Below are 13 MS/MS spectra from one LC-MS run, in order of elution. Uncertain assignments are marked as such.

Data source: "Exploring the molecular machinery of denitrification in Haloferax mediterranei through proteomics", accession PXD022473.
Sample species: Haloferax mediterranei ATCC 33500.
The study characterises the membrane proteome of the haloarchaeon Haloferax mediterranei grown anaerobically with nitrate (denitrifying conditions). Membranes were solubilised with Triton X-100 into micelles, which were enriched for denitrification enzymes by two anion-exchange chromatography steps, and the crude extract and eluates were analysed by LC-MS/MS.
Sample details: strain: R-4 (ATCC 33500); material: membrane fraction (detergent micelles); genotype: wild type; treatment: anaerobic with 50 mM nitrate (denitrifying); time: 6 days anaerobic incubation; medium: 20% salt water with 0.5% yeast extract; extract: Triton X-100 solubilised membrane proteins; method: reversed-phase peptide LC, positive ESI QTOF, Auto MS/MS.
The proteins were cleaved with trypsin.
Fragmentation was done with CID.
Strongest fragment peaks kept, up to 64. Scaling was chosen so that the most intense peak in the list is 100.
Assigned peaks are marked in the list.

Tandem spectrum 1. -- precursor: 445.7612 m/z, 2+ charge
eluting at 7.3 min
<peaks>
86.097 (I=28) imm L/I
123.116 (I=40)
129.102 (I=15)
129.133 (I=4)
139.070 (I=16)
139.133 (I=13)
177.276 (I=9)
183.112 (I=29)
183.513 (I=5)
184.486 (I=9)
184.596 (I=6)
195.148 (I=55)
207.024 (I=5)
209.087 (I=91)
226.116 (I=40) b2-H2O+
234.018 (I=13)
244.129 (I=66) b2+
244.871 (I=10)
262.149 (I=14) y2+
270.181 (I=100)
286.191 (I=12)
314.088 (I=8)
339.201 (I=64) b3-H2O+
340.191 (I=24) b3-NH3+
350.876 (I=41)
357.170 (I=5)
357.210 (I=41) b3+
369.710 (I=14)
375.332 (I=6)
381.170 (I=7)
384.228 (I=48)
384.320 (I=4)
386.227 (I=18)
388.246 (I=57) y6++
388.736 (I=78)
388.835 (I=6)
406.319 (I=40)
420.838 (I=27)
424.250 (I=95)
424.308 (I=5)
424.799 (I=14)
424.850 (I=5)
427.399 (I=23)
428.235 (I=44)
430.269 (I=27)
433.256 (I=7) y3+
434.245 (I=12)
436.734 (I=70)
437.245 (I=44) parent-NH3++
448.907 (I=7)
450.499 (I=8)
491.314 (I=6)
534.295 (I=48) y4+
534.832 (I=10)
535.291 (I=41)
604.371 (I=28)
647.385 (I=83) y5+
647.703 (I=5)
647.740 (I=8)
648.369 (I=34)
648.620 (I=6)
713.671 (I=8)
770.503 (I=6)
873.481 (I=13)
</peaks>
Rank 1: DKLTK[Carbamyl]SR
Posterior probability: 85%
Modified residues: carbamylation on K5
Protein's organism: Haloferax mediterranei

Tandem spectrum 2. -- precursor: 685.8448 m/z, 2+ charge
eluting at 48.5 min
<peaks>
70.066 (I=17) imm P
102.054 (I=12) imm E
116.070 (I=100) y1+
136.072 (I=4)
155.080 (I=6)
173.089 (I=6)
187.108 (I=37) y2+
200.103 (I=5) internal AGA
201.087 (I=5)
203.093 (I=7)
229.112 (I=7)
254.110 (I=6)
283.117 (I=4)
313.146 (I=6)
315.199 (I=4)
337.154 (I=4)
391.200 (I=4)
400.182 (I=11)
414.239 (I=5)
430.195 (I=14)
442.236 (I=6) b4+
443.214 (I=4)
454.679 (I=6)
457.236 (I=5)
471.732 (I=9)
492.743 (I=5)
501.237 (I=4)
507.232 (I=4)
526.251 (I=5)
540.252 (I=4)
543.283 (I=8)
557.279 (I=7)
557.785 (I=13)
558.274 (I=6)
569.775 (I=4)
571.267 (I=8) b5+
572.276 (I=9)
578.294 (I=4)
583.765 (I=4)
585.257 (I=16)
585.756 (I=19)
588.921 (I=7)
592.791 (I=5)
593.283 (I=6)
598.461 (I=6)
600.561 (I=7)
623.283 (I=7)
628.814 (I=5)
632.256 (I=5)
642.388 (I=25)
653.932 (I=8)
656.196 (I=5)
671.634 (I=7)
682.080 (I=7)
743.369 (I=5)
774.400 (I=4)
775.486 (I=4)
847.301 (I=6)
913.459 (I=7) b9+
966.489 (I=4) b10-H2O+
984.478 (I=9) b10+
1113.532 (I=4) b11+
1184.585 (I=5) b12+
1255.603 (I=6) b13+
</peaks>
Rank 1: IEQAELTAGAEAAP
Posterior probability: 85%
Modified residues: none
Protein's organism: Haloferax mediterranei

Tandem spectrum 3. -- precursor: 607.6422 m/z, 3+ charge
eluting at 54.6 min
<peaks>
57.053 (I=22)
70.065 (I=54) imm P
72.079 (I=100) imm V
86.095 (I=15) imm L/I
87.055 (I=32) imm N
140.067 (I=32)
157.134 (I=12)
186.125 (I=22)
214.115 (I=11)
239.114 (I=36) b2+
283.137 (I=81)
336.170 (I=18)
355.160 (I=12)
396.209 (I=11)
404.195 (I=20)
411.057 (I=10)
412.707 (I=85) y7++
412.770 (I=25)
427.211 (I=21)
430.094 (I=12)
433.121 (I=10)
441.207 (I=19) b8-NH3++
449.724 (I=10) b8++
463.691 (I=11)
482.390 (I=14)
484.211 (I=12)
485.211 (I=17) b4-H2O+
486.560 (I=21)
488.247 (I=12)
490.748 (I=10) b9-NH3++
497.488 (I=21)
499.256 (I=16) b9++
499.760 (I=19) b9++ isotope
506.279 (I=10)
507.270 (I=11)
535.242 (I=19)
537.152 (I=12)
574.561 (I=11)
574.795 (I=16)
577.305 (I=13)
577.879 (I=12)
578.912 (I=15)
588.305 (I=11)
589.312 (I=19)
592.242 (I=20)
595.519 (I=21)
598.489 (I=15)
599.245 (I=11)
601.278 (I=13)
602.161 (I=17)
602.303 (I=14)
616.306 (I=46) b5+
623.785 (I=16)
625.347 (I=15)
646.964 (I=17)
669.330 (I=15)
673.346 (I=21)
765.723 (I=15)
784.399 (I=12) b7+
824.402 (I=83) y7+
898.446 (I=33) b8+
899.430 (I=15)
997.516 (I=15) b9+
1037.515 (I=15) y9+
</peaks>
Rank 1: HTYTIPANVPGTHLYH
Posterior probability: 60%

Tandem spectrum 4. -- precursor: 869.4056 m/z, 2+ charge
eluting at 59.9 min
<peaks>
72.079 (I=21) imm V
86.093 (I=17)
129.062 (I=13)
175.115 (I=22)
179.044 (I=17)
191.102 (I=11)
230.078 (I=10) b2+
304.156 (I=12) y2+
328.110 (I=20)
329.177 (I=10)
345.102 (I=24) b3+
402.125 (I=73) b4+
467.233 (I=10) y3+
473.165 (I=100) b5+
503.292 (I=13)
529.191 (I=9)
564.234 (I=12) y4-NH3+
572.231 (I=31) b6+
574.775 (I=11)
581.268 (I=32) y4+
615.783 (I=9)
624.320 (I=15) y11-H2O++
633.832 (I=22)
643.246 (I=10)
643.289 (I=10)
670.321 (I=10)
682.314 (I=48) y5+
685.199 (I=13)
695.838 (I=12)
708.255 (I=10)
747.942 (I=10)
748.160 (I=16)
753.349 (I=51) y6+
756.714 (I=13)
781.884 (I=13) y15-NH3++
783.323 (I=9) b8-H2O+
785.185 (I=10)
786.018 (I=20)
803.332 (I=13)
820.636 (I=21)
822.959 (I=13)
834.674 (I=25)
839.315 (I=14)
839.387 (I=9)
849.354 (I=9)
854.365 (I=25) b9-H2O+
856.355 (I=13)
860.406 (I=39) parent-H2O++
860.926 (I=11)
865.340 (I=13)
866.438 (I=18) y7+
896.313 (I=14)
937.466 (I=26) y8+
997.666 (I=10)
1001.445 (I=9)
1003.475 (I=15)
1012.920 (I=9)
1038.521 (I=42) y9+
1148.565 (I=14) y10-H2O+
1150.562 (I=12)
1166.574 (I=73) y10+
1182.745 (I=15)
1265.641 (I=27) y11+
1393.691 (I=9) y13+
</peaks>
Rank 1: [Carbamyl]-DADGAVQTALATNYER
Posterior probability: 90%
Modified residues: carbamylation on the N-terminus
Protein's organism: Haloferax mediterranei

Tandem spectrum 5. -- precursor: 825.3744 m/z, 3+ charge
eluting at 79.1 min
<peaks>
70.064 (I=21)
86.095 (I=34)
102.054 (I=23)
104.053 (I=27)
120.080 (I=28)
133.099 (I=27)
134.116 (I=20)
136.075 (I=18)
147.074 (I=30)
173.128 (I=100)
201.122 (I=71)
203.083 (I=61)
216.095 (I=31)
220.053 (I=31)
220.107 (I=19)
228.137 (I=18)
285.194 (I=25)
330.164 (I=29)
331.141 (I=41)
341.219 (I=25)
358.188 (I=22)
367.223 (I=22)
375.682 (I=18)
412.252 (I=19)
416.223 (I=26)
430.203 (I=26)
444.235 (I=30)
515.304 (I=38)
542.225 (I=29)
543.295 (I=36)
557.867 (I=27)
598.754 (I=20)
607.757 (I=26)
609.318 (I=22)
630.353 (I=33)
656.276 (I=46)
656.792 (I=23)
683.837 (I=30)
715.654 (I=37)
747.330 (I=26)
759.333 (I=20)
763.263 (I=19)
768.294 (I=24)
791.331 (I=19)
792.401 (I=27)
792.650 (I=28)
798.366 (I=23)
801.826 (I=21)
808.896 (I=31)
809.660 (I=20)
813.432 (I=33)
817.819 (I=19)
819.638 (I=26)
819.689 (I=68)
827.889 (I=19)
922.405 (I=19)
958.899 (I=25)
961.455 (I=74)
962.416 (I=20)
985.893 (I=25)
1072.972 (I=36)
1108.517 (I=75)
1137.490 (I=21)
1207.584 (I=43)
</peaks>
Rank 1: no reliable match

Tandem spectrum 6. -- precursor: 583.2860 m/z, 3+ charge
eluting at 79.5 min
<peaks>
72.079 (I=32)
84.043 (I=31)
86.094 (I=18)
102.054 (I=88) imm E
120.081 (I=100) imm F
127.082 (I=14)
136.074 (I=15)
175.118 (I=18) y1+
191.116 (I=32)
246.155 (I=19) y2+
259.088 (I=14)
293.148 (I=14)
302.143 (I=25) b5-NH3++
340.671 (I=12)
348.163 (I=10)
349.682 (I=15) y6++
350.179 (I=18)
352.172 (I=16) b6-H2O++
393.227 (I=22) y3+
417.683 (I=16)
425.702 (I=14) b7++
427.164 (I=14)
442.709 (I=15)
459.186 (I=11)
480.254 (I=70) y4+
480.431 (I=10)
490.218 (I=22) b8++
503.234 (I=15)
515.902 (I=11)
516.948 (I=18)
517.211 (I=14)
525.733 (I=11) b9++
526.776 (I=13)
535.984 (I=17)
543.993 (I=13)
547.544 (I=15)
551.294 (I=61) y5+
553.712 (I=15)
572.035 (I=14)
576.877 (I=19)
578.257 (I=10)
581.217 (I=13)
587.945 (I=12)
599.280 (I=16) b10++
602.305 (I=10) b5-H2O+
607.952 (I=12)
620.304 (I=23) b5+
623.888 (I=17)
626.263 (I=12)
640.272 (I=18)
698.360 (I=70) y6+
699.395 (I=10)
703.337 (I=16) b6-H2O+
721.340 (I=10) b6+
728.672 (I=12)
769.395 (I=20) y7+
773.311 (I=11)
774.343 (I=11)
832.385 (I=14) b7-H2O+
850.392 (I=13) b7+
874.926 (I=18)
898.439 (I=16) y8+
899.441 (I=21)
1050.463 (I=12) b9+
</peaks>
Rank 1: [Carbamyl]-KAFETTEEAFASFAR
Posterior probability: 65%
Lower-ranked matches: K[Carbamyl]AFETTEEAFASFAR - 5%

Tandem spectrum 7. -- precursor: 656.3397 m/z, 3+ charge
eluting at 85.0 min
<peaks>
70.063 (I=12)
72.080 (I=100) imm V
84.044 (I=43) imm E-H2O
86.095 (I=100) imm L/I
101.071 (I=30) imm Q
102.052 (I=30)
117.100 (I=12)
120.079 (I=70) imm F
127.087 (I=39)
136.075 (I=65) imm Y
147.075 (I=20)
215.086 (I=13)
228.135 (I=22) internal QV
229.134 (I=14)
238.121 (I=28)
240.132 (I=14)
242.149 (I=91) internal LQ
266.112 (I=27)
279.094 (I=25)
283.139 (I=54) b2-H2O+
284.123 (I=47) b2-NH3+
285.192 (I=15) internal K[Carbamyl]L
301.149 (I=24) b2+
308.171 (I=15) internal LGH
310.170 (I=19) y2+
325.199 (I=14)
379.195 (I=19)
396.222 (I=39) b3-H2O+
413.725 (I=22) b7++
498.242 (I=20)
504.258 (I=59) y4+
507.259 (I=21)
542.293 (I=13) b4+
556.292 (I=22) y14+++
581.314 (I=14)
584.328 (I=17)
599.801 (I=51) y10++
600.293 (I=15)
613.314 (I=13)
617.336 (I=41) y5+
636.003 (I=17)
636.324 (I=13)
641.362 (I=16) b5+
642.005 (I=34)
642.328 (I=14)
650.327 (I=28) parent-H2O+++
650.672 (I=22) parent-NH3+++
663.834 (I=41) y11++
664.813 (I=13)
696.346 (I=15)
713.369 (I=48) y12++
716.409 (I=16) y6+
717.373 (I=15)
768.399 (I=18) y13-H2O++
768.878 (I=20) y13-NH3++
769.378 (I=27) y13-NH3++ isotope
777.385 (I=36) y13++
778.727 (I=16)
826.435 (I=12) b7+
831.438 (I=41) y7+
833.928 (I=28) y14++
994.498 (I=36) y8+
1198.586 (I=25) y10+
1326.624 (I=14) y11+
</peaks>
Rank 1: EK[Carbamyl]LQVQGFYDVLGHYK
Posterior probability: 55%
Lower-ranked matches: [Carbamyl]-EKLQVQGFYDVLGHYK - 35%
Protein's organism: Haloferax mediterranei

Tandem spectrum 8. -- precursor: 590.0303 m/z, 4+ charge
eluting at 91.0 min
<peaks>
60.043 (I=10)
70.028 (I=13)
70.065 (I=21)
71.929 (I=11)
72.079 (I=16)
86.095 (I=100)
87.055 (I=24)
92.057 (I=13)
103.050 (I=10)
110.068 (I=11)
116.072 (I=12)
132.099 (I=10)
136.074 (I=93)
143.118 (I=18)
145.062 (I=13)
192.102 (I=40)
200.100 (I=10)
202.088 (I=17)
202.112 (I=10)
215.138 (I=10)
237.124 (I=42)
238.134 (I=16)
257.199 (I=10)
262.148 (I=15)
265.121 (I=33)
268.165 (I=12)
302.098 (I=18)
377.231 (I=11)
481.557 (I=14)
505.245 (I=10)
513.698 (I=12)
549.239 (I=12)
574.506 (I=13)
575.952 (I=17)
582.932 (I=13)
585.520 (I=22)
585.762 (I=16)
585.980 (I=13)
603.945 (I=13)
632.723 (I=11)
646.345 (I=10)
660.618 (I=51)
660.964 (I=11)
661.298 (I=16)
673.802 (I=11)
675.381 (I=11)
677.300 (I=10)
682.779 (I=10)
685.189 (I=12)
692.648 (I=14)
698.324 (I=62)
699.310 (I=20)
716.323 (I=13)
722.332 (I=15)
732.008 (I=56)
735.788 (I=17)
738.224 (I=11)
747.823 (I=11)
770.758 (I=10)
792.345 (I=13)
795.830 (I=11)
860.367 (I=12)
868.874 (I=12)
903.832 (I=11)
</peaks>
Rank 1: no confident match

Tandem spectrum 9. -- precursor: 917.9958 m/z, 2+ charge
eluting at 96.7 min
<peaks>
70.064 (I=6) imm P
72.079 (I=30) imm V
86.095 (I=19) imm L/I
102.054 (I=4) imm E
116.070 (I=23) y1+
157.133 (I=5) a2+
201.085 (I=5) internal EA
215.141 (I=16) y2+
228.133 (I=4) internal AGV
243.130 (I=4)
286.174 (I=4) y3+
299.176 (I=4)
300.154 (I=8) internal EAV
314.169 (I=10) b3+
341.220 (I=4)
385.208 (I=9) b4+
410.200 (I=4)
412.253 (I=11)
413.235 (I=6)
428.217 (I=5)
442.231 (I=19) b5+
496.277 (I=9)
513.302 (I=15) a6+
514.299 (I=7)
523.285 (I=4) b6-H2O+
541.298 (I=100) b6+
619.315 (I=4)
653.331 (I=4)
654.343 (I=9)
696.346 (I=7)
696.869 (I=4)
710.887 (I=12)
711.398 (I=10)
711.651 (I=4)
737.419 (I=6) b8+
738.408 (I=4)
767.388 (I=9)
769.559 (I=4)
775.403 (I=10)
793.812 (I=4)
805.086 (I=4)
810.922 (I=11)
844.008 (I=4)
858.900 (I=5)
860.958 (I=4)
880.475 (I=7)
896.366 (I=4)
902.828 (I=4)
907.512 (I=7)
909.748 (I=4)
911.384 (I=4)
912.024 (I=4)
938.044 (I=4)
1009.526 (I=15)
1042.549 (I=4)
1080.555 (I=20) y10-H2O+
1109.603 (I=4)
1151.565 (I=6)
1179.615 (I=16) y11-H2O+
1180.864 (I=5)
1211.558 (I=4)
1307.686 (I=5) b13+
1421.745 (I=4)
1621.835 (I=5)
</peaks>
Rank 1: ALEAGVPVEEIQAIEAVP
Posterior probability: 99%
Modified residues: none
Protein's organism: Haloferax mediterranei

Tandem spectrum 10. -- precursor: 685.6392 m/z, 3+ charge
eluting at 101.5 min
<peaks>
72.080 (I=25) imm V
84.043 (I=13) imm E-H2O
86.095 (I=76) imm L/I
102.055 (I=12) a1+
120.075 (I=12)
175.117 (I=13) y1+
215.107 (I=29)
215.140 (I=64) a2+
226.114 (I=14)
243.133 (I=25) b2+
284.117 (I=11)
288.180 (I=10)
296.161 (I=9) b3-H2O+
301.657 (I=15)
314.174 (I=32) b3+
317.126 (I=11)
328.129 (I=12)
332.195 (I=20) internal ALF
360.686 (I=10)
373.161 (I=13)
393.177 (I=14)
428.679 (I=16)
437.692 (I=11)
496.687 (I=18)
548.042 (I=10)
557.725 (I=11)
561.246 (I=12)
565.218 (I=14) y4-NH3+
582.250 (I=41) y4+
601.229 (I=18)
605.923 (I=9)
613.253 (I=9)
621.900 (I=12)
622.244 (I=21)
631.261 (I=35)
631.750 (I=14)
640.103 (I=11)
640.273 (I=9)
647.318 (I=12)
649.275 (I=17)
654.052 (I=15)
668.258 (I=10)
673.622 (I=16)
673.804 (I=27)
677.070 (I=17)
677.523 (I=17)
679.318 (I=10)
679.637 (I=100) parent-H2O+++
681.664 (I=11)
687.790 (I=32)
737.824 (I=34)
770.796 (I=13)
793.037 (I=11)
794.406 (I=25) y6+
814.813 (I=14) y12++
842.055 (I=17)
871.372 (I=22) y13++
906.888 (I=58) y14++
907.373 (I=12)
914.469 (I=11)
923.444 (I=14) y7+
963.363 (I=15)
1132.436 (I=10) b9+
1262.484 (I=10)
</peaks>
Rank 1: EIALFFDEEELVDYER with a calcium ion in place of two protons (+37.947 Da) (unlocalised)
Posterior probability: 40%

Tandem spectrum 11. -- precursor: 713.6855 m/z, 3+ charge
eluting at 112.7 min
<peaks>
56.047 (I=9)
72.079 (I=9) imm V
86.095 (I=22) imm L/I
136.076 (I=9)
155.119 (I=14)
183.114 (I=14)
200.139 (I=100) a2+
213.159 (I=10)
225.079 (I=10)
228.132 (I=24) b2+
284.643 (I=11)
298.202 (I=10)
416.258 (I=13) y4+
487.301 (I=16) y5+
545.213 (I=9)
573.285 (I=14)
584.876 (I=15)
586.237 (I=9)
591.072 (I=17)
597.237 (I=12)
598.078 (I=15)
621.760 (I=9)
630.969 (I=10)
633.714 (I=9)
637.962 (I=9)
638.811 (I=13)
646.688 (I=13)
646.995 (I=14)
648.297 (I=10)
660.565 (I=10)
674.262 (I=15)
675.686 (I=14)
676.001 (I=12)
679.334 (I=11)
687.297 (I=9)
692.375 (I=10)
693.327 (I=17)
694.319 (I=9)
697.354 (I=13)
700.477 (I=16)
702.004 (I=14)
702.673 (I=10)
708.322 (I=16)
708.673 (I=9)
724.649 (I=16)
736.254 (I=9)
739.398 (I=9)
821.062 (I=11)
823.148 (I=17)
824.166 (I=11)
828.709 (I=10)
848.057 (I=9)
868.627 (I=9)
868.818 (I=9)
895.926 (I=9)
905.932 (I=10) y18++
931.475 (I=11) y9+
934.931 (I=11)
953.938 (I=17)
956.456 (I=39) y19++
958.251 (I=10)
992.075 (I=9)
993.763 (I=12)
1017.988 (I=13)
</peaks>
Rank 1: NITGAAIVSDLDSIEDAALGR, carrying a potassium ion in place of a proton (+37.956 Da) at an undetermined site
Posterior probability: 35%

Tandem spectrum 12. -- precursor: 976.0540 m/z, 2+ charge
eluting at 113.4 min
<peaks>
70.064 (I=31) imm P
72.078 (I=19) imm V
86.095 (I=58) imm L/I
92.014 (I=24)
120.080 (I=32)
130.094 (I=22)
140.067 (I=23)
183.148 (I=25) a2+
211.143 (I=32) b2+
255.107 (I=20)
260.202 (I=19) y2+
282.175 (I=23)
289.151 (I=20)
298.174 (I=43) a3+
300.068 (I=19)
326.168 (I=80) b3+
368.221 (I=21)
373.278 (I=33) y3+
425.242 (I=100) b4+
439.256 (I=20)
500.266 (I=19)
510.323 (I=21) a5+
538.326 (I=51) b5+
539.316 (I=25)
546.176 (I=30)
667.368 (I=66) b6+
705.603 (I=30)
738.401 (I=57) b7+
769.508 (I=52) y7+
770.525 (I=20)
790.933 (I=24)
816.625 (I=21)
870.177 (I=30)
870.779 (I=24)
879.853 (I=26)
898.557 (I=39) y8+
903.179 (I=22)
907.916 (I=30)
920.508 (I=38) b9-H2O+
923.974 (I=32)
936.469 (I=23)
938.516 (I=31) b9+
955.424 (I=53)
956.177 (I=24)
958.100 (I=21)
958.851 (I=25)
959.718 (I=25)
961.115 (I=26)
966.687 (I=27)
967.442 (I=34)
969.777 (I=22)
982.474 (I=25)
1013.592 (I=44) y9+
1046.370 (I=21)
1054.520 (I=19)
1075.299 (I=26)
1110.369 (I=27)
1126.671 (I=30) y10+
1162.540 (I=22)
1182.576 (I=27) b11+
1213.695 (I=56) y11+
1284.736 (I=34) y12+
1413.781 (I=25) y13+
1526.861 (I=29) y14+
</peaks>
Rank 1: PLDVLEASLDEPVTVLLK
Posterior probability: 99%
Modified residues: none
Protein's organism: Haloferax mediterranei

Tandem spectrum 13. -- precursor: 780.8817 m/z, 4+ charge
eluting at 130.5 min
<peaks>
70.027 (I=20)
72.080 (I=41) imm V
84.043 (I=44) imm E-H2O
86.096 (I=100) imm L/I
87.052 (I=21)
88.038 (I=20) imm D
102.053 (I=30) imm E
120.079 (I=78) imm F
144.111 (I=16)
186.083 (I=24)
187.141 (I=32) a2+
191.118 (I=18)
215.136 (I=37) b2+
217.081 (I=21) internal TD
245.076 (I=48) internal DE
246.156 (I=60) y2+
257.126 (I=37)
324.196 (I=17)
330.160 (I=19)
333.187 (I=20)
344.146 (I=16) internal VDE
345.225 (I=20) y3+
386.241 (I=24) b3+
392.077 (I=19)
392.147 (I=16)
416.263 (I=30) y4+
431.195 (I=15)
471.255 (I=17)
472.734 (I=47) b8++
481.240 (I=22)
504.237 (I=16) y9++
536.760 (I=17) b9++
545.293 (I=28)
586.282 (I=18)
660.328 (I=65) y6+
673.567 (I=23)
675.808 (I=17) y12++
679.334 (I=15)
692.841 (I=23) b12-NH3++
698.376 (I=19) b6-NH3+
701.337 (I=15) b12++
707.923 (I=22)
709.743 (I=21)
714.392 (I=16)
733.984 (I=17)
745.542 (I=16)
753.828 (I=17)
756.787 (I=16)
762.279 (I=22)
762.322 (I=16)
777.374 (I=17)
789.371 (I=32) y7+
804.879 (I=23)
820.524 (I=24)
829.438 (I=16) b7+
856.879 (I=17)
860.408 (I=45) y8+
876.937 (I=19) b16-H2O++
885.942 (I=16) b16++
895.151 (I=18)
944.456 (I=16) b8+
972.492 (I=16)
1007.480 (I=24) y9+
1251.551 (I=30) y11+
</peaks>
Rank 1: TLK[Carbamyl]TDLNDQLDTLANAVDEFAEDEAVAR
Posterior probability: 60%
Lower-ranked matches: [Carbamyl]-TLKTDLNDQLDTLANAVDEFAEDEAVAR - 25%
Protein's organism: Haloferax mediterranei